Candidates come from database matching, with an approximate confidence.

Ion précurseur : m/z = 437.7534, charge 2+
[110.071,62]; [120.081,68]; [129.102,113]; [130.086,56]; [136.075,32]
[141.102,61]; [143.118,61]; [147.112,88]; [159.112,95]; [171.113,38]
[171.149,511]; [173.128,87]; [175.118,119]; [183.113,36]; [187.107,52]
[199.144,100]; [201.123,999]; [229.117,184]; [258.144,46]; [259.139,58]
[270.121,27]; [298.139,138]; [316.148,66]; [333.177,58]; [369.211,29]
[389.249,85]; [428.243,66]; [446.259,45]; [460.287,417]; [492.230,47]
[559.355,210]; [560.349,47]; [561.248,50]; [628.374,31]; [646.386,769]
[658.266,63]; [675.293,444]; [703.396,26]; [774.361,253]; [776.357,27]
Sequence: DLSVALTR (0.98)
Modifications: none; Theoretical neutral mass: 873.4920 Da; Precursor error: +0.3 ppm; Bonds covered: 5 of 7; Source protein: glycine--tRNA ligase (AXG93_2852s1130, A0A176WKK4); Stretches of unproven order: D1-L2, L6-T7
Labelled peaks:
[110.071,62] = ?; [120.081,68] = ?; [129.102,113] = ?; [130.086,56] = ?; [136.075,32] = ?
[141.102,61] = ?; [143.118,61] = internal VA-CO; [147.112,88] = ?; [159.112,95] = internal SV-CO; [171.113,38] = internal VA
[171.149,511] = ?; [173.128,87] = ?; [175.118,119] = y1; [183.113,36] = ?; [187.107,52] = internal SV
[199.144,100] = ?; [201.123,999] = a2; [229.117,184] = b2; [258.144,46] = internal SVA; [259.139,58] = y2-NH3
[270.121,27] = ?; [298.139,138] = b3-H2O; [316.148,66] = b3; [333.177,58] = ?; [369.211,29] = ?
[389.249,85] = y3; [428.243,66] = ?; [446.259,45] = ?; [460.287,417] = y4; [492.230,47] = ?
[559.355,210] = y5; [560.349,47] = ?; [561.248,50] = ?; [628.374,31] = y6-H2O; [646.386,769] = y6
[658.266,63] = ?; [675.293,444] = ?; [703.396,26] = ?; [774.361,253] = ?; [776.357,27] = ?

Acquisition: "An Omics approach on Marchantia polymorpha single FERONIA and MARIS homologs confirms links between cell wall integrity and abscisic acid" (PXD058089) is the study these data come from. Origin (species): Marchantia polymorpha. Digestion protease: trypsin. Spectra were recorded on Q Exactive Plus using HCD fragmentation.